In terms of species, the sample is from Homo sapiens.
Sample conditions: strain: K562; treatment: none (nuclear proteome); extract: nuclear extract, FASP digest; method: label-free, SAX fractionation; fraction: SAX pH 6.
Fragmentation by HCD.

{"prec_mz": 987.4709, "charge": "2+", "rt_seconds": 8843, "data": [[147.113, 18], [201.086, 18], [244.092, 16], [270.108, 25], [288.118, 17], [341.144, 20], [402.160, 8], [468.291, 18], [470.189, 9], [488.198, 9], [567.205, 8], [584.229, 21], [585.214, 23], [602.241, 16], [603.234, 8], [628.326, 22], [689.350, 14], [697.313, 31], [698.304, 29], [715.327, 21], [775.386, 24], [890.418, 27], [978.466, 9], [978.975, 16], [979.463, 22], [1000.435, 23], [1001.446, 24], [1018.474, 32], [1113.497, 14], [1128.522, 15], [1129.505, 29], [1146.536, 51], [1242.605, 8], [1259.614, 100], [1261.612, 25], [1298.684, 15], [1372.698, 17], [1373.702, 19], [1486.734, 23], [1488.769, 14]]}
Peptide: EASAENILQQDFC[Carbamidomethyl]HAIK
ID confidence: 99%
PTMs: carbamidomethylation on C13; Formula: C84H132N24O29S; Precursor error: -2.0 ppm; Protein match: Polyribonucleotide nucleotidyltransferase 1, mitochondrial (PNPT1, Q8TCS8); Position in protein: 230-246; Organism: Homo sapiens; Measured neutral mass: 1972.927 Da; Order not shown by the fragments: E1-A2, A4-E5, H14-I16
What each peak is:
- 1259.614: y10
- 1146.536: y9
- 1018.474: y8
- 697.313: b7-H2O
- 1129.505: y9-NH3
- 698.304: b7-NH3
- 890.418: y7
- 270.108: b3-H2O
- 1001.446: y8-NH3
- 775.386: y6
- 1486.734: y12
- 585.214: b6-NH3
- 628.326: y5
- 715.327: b7
- 584.229: b6-H2O
- 341.144: b4-H2O
- 1373.702: y11 isotope
- 147.113: y1
- 201.086: b2
- 468.291: y4
- 1372.698: y11
- 288.118: b3
- 978.975: prec-H2O++ isotope
- 602.241: b6
- 244.092: int. EN
- 1128.522: y9-H2O
- 488.198: b5
- 978.466: prec-H2O++
- 470.189: b5-H2O
- 1242.605: y10-NH3
- 402.160: int. SAEN